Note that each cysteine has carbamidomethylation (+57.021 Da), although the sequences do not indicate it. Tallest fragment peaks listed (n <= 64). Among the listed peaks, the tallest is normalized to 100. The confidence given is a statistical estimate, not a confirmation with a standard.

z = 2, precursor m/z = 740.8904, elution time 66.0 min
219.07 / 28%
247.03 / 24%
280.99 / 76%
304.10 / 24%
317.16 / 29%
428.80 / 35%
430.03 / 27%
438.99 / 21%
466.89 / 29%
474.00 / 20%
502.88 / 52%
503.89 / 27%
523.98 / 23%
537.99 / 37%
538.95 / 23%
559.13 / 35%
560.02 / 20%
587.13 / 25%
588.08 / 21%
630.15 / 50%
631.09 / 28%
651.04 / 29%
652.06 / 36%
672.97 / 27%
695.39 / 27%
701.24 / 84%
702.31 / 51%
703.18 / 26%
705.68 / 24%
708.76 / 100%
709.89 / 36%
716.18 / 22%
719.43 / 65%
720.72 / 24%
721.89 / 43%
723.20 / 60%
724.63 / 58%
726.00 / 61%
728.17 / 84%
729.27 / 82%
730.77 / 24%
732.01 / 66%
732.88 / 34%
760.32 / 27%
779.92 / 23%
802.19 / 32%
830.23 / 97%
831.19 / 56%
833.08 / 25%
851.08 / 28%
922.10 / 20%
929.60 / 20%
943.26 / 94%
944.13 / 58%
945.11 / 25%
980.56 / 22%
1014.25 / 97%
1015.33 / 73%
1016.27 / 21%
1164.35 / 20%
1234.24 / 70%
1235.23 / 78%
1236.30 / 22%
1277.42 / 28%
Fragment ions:
247.03,b(2)
438.99,a(4)
466.89,b(4)
537.99,b(5)
559.13,y(5)
630.15,y(6)
651.04,b(6)
701.24,y(7)
732.01,precursor-H2O(2+)
830.23,y(8)
831.19,y(8) M+1
833.08,b(8)-H2O
851.08,b(8)
922.10,b(9)
943.26,y(9)
944.13,y(9) M+1
1014.25,y(10)
1015.33,y(10) M+1
1164.35,b(11)
1277.42,b(12)
Top candidate: M[Oxidation]VGYALEAAEILGK (99%)
Elemental formula: C66H109N15O21S; Calculated monoisotopic mass: 1479.7643 Da; Precursor error: +1.3 ppm; Cleavages seen: 9 of 13

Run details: Cleavage enzyme: trypsin. Fragmentation technique: CID. MS2 resolution: low (0.5 m/z tolerance).